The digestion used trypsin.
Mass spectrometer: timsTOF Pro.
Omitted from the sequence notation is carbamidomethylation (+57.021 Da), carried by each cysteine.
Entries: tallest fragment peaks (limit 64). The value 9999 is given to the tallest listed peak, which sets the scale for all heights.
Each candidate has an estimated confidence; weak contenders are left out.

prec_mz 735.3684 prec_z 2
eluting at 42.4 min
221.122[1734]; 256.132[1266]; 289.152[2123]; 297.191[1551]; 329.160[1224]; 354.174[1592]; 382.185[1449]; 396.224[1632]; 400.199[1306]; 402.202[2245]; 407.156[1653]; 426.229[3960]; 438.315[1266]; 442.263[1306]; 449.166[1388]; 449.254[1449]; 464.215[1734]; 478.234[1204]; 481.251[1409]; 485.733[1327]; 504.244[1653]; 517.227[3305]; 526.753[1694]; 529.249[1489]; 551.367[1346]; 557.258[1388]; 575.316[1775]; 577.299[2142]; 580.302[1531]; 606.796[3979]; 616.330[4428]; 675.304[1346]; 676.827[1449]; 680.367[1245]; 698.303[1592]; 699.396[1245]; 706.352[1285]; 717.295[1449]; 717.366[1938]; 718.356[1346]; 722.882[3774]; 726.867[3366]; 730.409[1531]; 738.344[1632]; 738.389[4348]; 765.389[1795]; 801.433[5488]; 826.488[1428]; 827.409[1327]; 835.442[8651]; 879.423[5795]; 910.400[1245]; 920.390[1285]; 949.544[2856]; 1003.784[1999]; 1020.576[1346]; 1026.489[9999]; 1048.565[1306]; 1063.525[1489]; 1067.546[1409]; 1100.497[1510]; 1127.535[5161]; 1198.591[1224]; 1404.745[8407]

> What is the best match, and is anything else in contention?
VATATFDFLDVDR [0.99]

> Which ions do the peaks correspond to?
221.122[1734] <n/a>; 256.132[1266] <n/a>; 289.152[2123] <n/a>; 297.191[1551] <n/a>; 329.160[1224] <n/a>; 354.174[1592] <n/a>; 382.185[1449] <n/a>; 396.224[1632] <n/a>; 400.199[1306] <n/a>; 402.202[2245] <n/a>; 407.156[1653] <n/a>; 426.229[3960] <b5-18>; 438.315[1266] <n/a>; 442.263[1306] <n/a>; 449.166[1388] <n/a>; 449.254[1449] <n/a>; 464.215[1734] <n/a>; 478.234[1204] <n/a>; 481.251[1409] <n/a>; 485.733[1327] <n/a>; 504.244[1653] <y4>; 517.227[3305] <n/a>; 526.753[1694] <n/a>; 529.249[1489] <n/a>; 551.367[1346] <n/a>; 557.258[1388] <n/a>; 575.316[1775] <n/a>; 577.299[2142] <n/a>; 580.302[1531] <n/a>; 606.796[3979] <n/a>; 616.330[4428] <n/a>; 675.304[1346] <n/a>; 676.827[1449] <y12-18^2>; 680.367[1245] <n/a>; 698.303[1592] <n/a>; 699.396[1245] <n/a>; 706.352[1285] <b7>; 717.295[1449] <n/a>; 717.366[1938] <n/a>; 718.356[1346] <n/a>; 722.882[3774] <n/a>; 726.867[3366] <precursor-17^2>; 730.409[1531] <n/a>; 738.344[1632] <n/a>; 738.389[4348] <n/a>; 765.389[1795] <n/a>; 801.433[5488] <n/a>; 826.488[1428] <n/a>; 827.409[1327] <n/a>; 835.442[8651] <n/a>; 879.423[5795] <y7>; 910.400[1245] <n/a>; 920.390[1285] <n/a>; 949.544[2856] <n/a>; 1003.784[1999] <n/a>; 1020.576[1346] <n/a>; 1026.489[9999] <y8>; 1048.565[1306] <n/a>; 1063.525[1489] <b10-18>; 1067.546[1409] <n/a>; 1100.497[1510] <n/a>; 1127.535[5161] <y9>; 1198.591[1224] <y10>; 1404.745[8407] <n/a>

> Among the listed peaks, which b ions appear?
b7.

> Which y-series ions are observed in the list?
y4, y7, y8, y9 and y10.

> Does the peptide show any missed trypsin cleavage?
No missed cleavages.